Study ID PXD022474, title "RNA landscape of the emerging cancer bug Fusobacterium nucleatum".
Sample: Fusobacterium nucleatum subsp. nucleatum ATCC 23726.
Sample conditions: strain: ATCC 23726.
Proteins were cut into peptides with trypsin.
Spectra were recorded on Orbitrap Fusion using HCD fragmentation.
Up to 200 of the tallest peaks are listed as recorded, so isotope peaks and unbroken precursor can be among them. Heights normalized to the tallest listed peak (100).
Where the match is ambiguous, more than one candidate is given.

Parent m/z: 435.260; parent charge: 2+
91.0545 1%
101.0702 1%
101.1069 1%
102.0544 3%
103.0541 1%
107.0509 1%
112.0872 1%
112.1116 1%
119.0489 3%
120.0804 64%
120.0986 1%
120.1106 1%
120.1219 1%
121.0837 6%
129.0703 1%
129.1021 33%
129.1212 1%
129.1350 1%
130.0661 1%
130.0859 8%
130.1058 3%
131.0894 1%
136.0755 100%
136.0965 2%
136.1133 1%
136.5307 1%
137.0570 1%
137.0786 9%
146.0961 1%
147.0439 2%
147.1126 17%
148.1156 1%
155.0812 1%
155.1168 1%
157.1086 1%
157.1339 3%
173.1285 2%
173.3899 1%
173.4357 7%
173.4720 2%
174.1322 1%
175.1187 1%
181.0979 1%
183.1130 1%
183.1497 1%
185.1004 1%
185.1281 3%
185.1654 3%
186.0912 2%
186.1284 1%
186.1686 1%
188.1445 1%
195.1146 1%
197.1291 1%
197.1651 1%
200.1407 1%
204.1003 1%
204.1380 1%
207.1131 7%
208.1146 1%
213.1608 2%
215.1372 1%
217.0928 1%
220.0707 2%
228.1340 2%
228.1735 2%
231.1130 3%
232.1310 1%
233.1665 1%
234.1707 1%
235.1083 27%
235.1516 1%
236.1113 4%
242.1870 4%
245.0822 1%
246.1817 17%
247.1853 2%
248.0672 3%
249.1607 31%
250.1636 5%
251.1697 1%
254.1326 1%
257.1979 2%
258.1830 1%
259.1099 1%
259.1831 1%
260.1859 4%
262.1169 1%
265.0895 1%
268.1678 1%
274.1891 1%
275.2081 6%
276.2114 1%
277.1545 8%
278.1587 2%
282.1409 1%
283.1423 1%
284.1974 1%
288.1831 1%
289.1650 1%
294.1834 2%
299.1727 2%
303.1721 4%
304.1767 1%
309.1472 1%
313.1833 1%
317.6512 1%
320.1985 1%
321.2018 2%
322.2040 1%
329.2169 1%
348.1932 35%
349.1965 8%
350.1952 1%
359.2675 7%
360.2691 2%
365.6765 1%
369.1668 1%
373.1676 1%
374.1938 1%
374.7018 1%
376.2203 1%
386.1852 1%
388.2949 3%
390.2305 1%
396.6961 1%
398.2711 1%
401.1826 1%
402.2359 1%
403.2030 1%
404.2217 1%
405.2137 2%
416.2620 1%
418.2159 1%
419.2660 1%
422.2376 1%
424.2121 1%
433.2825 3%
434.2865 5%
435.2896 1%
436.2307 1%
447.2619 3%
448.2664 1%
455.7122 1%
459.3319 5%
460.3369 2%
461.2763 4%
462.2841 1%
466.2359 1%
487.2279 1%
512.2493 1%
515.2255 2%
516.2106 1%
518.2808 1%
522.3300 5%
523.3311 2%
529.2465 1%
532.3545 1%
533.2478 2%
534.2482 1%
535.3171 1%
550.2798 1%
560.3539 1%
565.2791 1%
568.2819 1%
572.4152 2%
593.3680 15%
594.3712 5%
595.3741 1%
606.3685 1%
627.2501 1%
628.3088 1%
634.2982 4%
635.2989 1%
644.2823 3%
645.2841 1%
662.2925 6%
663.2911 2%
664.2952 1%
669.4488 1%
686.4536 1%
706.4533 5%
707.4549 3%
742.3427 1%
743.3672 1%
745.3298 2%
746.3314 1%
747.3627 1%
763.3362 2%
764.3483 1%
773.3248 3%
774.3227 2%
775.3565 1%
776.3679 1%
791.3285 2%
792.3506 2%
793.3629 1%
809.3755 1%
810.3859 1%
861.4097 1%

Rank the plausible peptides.
YLAYLVK
Posterior probability: 99%

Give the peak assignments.
y1 147.1126
y2 246.1817
y3 359.2675
y4 522.3300
y5 593.3680
y6 706.4533
b2 277.1545
b3 348.1932
y1-H2O 129.1021
y1-NH3 130.0859
y2-H2O 228.1735
a2 249.1607
a3 320.1985
LA-CO internal 157.1339
LA internal 185.1281
LV-CO internal 185.1654
AY-CO internal 207.1131
LV internal 213.1608
AY internal 235.1083
AYLV internal 447.2619
LAYL internal 461.2763
imm(K) 101.1069
imm(Y) 136.0755
y1-NH3 isotope 131.0894
y1 isotope 148.1156
LV-CO internal isotope 186.1686
AY-CO internal isotope 208.1146
AY internal isotope 236.1113
y2 isotope 247.1853
a2 isotope 250.1636
a2 2nd isotope 251.1697
b2 isotope 278.1587
b3 isotope 349.1965
y3 isotope 360.2691
AYLV internal isotope 448.2664
LAYL internal isotope 462.2841
y4 isotope 523.3311
y5 isotope 594.3712
y5 2nd isotope 595.3741
y6 isotope 707.4549
Looks chimeric with: FEFNRDELNLALKK/4 at m/z 434.99, with y2 275.2081, y3 388.2949, y4 459.3319, y5 572.4152, y6 686.4536